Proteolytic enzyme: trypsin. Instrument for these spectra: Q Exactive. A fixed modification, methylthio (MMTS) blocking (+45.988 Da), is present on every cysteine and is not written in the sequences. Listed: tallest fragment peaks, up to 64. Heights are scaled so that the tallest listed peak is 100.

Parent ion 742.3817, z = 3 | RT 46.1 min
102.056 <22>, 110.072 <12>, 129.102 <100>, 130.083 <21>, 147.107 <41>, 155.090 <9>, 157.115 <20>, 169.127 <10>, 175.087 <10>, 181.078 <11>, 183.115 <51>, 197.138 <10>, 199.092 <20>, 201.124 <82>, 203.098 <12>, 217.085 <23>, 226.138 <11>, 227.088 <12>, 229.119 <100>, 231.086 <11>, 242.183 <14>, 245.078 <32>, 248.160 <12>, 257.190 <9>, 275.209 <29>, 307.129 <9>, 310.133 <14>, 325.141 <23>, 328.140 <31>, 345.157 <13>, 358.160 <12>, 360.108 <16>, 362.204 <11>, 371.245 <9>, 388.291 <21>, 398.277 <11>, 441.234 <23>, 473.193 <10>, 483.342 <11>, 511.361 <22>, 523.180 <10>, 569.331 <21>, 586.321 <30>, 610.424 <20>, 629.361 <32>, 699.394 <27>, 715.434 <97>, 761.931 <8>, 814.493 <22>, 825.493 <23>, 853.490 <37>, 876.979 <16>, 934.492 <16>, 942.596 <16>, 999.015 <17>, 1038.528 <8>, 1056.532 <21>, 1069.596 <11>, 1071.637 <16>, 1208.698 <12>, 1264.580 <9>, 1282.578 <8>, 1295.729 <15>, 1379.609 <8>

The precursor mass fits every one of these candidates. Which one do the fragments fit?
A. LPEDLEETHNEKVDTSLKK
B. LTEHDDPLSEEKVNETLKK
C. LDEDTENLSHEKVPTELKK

Candidate C.

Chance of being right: 99%
Interpreted peaks: 102.056 Imm-E | 110.072 Imm-H | 129.102 y1-18 | 201.124 a2 | 229.119 b2 | 275.209 y2 | 358.160 b3 | 388.291 y3 | 441.234 int. PTEL | 473.193 b4 | 569.331 int. PTELK | 715.434 y6 | 761.931 y13^2 | 814.493 y7 | 876.979 y15^2 | 934.492 y16^2 | 942.596 y8 | 999.015 y17^2 | 1056.532 y18^2 | 1071.637 y9 | 1208.698 y10 | 1295.729 y11